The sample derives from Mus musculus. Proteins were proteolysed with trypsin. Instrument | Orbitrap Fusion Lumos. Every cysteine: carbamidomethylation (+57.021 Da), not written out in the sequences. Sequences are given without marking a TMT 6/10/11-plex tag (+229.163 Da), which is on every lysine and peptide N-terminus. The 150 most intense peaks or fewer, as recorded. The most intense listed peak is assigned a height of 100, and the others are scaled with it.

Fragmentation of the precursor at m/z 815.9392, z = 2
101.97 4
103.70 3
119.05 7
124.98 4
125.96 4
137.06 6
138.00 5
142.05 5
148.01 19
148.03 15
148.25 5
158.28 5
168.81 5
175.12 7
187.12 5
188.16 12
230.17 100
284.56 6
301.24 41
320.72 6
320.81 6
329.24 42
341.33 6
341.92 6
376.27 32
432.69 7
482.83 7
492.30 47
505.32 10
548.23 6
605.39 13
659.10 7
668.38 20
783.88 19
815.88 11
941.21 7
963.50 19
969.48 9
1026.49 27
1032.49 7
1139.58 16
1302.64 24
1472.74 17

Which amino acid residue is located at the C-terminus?
The residue is lysine (K).

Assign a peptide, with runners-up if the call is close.
VYIGGEDYEK
How sure: confident

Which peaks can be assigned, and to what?
mz,ion
230.17,tag ion
301.24,a1
329.24,b1
376.27,y1
492.30,b2
505.32,y2
605.39,b3
668.38,y3
963.50,b7
969.48,y6
1026.49,y7
1139.58,y8
1302.64,y9

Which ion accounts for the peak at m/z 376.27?
The signal at m/z 376.27 corresponds to y1, namely the last residue (K), charge 1+.

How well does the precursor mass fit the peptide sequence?
Against the calculated m/z of 815.9401, the error is -1.1 ppm.